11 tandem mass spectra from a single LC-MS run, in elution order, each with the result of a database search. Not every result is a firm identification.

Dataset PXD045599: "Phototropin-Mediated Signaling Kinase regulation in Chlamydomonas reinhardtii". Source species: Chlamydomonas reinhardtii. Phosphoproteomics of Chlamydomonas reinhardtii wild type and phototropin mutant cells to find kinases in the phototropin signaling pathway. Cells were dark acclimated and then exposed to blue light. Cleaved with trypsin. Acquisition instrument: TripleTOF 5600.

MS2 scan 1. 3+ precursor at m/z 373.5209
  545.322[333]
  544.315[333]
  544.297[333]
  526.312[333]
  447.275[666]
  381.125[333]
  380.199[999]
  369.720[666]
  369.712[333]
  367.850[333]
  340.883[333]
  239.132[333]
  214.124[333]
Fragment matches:
m/z 239.13: b5-H3PO4 2+
m/z 367.85: parent-NH3 3+
m/z 369.72: y7 2+
m/z 380.20: b4-H3PO4
m/z 381.13: b3
m/z 447.28: y4
m/z 526.31: y5-H2O
m/z 544.32: y5
Matches:
* GRS[Phospho]PPPSGKR: fairly high, 85%
* another sequence or form: very low, 15%

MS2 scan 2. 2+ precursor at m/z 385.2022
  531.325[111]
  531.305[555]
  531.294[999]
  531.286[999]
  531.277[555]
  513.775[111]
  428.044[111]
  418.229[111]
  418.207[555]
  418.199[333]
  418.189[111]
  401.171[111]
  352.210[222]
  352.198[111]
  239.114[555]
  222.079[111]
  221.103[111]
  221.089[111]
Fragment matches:
m/z 221.10: b2-H2O
m/z 239.11: b2
m/z 352.20: b3
m/z 401.17: y4-NH3
m/z 418.21: y4
m/z 531.29: y5
Matches:
* THLAGDR: fairly high, 85%
* another sequence or form: very low, 15%

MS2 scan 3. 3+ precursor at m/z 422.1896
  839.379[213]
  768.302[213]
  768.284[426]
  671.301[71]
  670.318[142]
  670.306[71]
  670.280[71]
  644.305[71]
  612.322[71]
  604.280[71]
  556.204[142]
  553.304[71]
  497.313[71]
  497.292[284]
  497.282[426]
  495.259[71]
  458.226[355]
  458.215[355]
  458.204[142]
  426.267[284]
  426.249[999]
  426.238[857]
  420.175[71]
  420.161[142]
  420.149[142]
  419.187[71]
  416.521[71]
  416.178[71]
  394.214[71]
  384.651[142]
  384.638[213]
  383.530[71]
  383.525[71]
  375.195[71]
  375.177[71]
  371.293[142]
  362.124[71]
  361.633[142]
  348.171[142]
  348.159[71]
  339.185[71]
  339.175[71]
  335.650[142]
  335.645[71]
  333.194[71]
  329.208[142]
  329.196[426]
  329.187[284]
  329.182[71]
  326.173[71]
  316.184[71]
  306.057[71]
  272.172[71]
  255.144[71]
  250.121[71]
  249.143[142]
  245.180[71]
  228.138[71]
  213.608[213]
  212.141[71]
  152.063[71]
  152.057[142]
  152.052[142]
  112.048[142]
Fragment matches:
m/z 249.14: y5 2+
m/z 255.14: y2-NH3
m/z 272.17: y2
m/z 329.20: y3
m/z 335.65: b6-H3PO4 2+
m/z 375.18: b3
m/z 384.64: b6 2+
m/z 416.18: parent-H2O 3+
m/z 420.16: b7 2+
m/z 426.25: y4
m/z 458.22: b4-H3PO4
m/z 497.28: y5
m/z 556.20: b4
m/z 612.32: y6
m/z 670.31: b6-H3PO4
m/z 768.28: b6
Matches:
* RAM[Oxidation]T[Phospho]PDAPGPR: high, 99%

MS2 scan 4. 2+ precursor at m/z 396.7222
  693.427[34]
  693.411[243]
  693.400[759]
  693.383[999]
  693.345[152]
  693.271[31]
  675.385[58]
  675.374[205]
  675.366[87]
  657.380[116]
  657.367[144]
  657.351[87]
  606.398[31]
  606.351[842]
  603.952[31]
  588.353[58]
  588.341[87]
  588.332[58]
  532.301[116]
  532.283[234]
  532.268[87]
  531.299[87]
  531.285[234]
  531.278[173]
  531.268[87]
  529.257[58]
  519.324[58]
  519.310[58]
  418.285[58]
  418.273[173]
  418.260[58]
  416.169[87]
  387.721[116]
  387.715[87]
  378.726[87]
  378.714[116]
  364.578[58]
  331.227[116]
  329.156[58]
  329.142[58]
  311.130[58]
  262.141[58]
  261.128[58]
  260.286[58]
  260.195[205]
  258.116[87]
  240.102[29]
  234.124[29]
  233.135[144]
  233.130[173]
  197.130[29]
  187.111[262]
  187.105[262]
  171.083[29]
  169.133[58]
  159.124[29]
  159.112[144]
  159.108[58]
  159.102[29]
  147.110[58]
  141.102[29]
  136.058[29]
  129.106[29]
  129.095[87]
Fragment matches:
m/z 147.11: y1
m/z 159.11: a2
m/z 187.11: b2
m/z 260.20: y2
m/z 331.23: y3
m/z 387.72: parent-H2O 2+
m/z 418.26: y4
m/z 519.31: y5
m/z 588.33: y6-H2O
m/z 606.35: y6
m/z 675.37: y7-H2O
m/z 693.38: y7
Matches:
* VSSTSALK: fairly high, 90%

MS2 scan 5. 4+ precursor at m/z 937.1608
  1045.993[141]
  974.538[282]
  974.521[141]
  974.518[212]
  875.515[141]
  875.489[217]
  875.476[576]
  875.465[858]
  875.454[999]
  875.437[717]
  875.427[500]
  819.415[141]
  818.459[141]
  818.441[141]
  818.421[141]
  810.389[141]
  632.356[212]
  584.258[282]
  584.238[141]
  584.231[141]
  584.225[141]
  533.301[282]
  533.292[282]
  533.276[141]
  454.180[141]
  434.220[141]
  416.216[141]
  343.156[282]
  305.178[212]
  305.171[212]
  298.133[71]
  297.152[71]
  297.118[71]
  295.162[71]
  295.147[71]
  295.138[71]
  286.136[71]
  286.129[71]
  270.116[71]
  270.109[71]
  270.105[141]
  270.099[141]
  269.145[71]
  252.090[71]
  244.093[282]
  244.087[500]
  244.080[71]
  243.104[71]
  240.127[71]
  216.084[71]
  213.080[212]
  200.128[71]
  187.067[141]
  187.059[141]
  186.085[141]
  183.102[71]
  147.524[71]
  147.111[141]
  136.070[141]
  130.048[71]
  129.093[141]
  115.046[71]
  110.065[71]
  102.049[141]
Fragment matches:
m/z 147.11: y1
m/z 186.09: int. AGG
m/z 244.09: int. DGA
m/z 270.11: int. PDG
m/z 286.14: int. GEV
m/z 305.18: y3
m/z 343.16: int. GGEV
m/z 416.22: y4-H2O
m/z 434.22: y4
m/z 533.29: y5
m/z 632.36: y6
m/z 818.42: y8
m/z 875.45: y9
m/z 974.52: y10
Matches:
* KAAGGHNVGYES[Phospho]DDS[Phospho]NAGQGLPDGAGGEVGGEVVESAK: very low, 25%
* KAAGGHNVGY[Phospho]ESDDS[Phospho]NAGQGLPDGAGGEVGGEVVESAK: very low, 15%
* KAAGGHNVGY[Phospho]ES[Phospho]DDSNAGQGLPDGAGGEVGGEVVESAK: very low, 15%
* another sequence or form: low, 45%
The doubt is over which residue is modified.

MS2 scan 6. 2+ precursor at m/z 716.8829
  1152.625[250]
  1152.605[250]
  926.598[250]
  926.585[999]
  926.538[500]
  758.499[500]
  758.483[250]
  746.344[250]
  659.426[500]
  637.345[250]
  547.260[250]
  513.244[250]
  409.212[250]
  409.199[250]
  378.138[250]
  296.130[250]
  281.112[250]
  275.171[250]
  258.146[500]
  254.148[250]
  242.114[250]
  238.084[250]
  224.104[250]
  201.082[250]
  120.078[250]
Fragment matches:
m/z 258.15: y2-NH3
m/z 275.17: y2
m/z 378.14: b3
m/z 409.21: b4-H3PO4
m/z 758.48: y7
m/z 926.59: y9
Matches:
* LPS[Phospho]EPAVGLTLQK: fairly high, 90%

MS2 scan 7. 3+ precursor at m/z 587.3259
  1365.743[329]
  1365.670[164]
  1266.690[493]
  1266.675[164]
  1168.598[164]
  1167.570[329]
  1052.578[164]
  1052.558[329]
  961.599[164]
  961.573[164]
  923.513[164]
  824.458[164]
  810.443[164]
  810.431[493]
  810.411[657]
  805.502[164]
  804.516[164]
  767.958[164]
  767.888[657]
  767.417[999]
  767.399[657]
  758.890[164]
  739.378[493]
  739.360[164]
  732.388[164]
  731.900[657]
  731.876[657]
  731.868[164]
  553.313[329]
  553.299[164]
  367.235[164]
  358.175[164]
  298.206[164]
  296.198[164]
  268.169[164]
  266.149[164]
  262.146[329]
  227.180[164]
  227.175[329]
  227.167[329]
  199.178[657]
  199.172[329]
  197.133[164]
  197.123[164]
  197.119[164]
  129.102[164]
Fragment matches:
m/z 129.10: y1-H2O
m/z 199.18: a2
m/z 227.18: b2
m/z 296.20: int. PVV
m/z 367.24: int. APVV
m/z 553.30: y4
m/z 731.88: y13 2+
m/z 739.36: y6
m/z 758.89: y14-NH3 2+
m/z 767.40: y14 2+
m/z 810.41: y7
m/z 1167.57: y10
m/z 1365.67: y12
Matches:
* IIAPVVDEIAGEYKDK: fairly high, 90%

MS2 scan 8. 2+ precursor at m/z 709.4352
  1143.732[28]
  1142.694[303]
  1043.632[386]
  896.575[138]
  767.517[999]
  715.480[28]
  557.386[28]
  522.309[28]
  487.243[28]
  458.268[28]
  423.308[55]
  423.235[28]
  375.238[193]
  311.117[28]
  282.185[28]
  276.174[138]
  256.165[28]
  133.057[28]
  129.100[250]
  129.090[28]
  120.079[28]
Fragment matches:
m/z 120.08: immonium F
m/z 276.17: b2
m/z 375.24: b3
m/z 522.31: b4
m/z 557.39: y5
m/z 767.52: y7
m/z 1043.63: y9
m/z 1142.69: y10
Matches:
* FKVFEPILVIGR: fairly high, 90%

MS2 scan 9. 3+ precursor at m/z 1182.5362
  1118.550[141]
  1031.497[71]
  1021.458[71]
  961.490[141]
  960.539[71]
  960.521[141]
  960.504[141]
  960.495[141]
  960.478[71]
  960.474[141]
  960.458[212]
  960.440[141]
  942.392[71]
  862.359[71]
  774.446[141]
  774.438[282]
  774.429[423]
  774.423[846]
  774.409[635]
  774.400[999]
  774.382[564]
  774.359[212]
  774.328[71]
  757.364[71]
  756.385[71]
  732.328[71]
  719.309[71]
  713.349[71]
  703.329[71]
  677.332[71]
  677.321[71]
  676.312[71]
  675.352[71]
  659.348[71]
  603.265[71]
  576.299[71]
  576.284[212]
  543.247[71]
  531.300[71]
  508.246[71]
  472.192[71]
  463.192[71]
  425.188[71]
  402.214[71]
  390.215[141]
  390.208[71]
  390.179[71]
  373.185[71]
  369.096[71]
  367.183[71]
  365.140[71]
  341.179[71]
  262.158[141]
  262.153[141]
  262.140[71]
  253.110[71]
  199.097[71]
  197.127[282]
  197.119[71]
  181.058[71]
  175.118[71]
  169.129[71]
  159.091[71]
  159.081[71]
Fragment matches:
m/z 159.09: immonium W
m/z 175.12: y1
m/z 262.15: y2
m/z 373.19: y3-NH3
m/z 390.21: y3
m/z 576.28: y4
m/z 677.33: y5
m/z 756.39: y6-H2O
m/z 757.36: y6-NH3
m/z 774.38: y6
m/z 960.47: y7
Matches:
* LGGSQLM[Oxidation]EDGNSYAPVFASSDS[Phospho]FEWPTWQSR: very low, 25%
* LGGSQLM[Oxidation]EDGNSYAPVFASS[Phospho]DSFEWPTWQSR: very low, 15%
* LGGSQLM[Oxidation]EDGNSYAPVFAS[Phospho]SDSFEWPTWQSR: very low, 10%
* another sequence or form: low, 50%
The doubt is over which residue is modified.

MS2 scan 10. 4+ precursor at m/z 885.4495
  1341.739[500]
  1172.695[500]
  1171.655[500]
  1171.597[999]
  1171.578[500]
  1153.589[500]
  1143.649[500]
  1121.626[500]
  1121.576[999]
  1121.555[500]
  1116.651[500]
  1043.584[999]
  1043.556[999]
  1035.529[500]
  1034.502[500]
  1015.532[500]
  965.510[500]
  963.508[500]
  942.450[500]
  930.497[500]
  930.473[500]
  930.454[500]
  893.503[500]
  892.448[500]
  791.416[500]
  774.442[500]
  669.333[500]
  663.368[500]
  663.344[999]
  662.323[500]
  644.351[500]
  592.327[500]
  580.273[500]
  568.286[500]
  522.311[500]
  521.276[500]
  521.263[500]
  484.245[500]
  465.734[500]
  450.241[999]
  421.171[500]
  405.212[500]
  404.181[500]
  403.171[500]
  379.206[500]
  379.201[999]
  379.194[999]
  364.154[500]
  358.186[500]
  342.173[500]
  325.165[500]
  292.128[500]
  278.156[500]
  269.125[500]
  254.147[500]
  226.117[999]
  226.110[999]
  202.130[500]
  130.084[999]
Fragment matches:
m/z 130.08: y1-NH3
m/z 226.12: int. PAG
m/z 269.13: b2-NH3
m/z 278.16: y2
m/z 379.20: y3
m/z 450.24: y4
m/z 465.73: b8 2+
m/z 521.28: y5
m/z 644.35: y14-H2O 2+
m/z 663.34: y7
m/z 791.42: y8
m/z 892.45: y9
m/z 930.47: b8
m/z 963.51: y10
m/z 1043.56: b9
m/z 1121.56: y12
m/z 1153.59: b11-H2O
m/z 1171.60: b11
Matches:
* ERLPSFAELAGTS[Phospho]PSGSGLPAGAALSAATQAAAATMK: low, 60%
* ERLPSFAELAGT[Phospho]SPSGSGLPAGAALSAATQAAAATMK: very low, 10%
* ERLPSFAELAGTSPS[Phospho]GSGLPAGAALSAATQAAAATMK: very low, 10%
* ERLPSFAELAGTSPSGS[Phospho]GLPAGAALSAATQAAAATMK: very low, 10%
The doubt is over which residue is modified.

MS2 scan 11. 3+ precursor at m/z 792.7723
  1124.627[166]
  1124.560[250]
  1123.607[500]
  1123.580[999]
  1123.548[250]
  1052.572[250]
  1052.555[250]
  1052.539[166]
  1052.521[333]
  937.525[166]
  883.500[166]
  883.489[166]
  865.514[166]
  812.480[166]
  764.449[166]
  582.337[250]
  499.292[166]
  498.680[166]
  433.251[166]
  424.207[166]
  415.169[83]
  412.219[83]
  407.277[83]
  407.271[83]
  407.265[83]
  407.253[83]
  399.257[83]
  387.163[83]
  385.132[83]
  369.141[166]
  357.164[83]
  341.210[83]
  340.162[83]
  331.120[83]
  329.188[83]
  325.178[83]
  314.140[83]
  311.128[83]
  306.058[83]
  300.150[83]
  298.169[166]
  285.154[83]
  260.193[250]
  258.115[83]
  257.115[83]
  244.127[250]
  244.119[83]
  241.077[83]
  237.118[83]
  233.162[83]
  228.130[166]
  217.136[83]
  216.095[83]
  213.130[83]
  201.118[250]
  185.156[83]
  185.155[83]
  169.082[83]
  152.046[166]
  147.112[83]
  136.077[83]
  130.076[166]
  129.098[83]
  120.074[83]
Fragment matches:
m/z 147.11: y1
m/z 260.19: y2
m/z 331.12: int. SQD
m/z 341.21: b3
m/z 399.26: int. LTAL
m/z 407.27: y3
m/z 883.49: b9
m/z 1052.52: y9
m/z 1123.55: y10
m/z 1123.58: y22-NH3 2+
m/z 1124.56: y10 iso1
Matches:
* LVQEGALTALASVADSSQDLFLK: fairly high, 90%